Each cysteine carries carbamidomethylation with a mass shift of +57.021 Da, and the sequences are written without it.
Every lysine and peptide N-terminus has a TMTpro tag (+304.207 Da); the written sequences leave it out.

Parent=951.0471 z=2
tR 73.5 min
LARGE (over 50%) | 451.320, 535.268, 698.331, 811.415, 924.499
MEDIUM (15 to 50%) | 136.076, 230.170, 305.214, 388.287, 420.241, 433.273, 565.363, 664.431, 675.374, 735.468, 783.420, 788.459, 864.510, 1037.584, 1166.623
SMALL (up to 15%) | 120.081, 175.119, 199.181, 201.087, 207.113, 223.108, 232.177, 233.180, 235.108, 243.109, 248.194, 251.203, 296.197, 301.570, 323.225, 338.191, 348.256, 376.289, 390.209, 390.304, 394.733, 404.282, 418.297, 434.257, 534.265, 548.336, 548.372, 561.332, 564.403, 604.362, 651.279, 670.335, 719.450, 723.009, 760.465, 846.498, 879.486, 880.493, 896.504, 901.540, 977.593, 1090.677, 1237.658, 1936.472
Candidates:
1. DDYLLIEAVNK 0.99
Mods: only the fixed ones
Chemical formula: C74[13C]14H143N15[15N]4O26
Calculated monoisotopic mass: 1900.0803 Da
Explained intensity: 68%
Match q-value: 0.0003
Taxon: Rattus norvegicus
Order not fixed by the main ion series: none
Explained peaks: {"136.076": "imm(Y)", "201.087": "int EA", "305.214": "intact tag", "420.241": "b1", "451.320": "y1", "535.268": "b2", "548.336": "y2-NH3", "565.363": "y2", "664.431": "y3", "670.335": "a3", "698.331": "b3", "735.468": "y4", "783.420": "a4", "811.415": "b4", "846.498": "y5-H2O", "864.510": "y5", "896.504": "a5", "924.499": "b5", "977.593": "y6", "1037.584": "b6", "1090.677": "y7", "1166.623": "b7", "1237.658": "b8"}

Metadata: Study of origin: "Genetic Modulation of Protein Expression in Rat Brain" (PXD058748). Taxonomy: Rattus norvegicus. Protein cleavage by trypsin. Acquired on Orbitrap Fusion with HCD.